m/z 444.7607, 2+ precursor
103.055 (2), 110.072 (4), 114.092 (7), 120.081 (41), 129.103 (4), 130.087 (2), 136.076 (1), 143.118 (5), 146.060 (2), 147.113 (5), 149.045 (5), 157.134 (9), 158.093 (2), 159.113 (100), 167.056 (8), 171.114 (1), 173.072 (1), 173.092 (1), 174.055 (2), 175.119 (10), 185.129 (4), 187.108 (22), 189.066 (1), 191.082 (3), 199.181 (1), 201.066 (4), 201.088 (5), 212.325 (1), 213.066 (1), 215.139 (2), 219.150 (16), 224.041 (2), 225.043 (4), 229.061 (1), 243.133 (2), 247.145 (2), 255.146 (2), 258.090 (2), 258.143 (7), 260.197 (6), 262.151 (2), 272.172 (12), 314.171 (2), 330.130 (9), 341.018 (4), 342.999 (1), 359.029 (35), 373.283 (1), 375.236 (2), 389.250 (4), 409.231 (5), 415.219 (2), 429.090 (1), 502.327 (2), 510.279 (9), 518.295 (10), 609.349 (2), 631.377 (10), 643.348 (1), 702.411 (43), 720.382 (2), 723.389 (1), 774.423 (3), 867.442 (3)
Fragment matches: 175.119 (y1), 389.250 (y3), 518.295 (y4), 631.377 (y5), 702.411 (y6), 187.108 (b2), 258.143 (b3), 158.093 (y1-NH3), 159.113 (a2), 143.118 (internal VA-CO), 157.134 (internal AI-CO), 171.114 (internal VA), 185.129 (internal AI), 215.139 (internal IT), 243.133 (internal IE), 314.171 (internal AIE)
Proposed sequence: SVAIEITR
Assignment confidence: very strong
Monoisotopic mass: 887.5076 Da; Bond coverage: 5 of 7; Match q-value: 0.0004; Observed mass: 887.507 Da

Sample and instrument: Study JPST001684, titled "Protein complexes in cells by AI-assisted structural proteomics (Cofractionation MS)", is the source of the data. The origin of the sample is Bacillus subtilis subsp. subtilis str. 168. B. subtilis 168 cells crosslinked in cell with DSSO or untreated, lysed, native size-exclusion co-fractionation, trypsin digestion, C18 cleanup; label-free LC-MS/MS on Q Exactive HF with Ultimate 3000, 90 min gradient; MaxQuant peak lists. Sample conditions: strain: 168. Digestion: trypsin.